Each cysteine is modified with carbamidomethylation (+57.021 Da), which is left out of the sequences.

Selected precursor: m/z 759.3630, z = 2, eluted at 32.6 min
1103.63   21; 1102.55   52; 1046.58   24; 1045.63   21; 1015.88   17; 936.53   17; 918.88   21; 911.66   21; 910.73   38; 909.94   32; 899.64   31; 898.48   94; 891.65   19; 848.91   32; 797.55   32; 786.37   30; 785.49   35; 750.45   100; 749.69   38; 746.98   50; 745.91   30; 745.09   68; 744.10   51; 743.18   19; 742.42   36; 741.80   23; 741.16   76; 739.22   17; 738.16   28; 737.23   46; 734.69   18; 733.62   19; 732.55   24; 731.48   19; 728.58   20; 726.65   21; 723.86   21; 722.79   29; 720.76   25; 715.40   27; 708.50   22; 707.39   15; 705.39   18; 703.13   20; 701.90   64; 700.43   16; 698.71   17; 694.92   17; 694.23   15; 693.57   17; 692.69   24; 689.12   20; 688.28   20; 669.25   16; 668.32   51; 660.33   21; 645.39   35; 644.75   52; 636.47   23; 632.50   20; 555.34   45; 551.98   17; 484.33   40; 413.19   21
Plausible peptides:
1. DNWGFTELAAHTR, probability 99%
Chemical formula: C67H96N20O21
Calculated mass: 1516.7059 Da
Observed mass: 1516.711 Da
Termini: one end was not made by the enzyme
Residues whose order the peaks leave open: H11-R13
Matched peaks:
| m/z | ion |
|---|---|
| 413.19 | y3+ |
| 484.33 | y4+ |
| 551.98 | y10++ |
| 555.34 | y5+ |
| 644.75 | y11++ |
| 668.32 | y6+ |
| 669.25 | y6+ 13C |
| 701.90 | y12++ |
| 750.45 | precursor-H2O++ |
| 797.55 | y7+ |
| 898.48 | y8+ |
| 899.64 | y8+ 13C |
| 1045.63 | y9+ |
| 1102.55 | y10+ |
| 1103.63 | y10+ 13C |

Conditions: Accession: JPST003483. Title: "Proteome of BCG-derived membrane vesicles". Sample organism: Mycobacterium tuberculosis variant bovis BCG. Recorded for this sample: strain: BCG; material: membrane vesicles; extract: SDS-PAGE in-gel tryptic digest. enzyme=trypsin. These spectra were measured on LTQ Orbitrap Velos Pro. Low-resolution MS/MS; allow 0.5 m/z on fragment masses.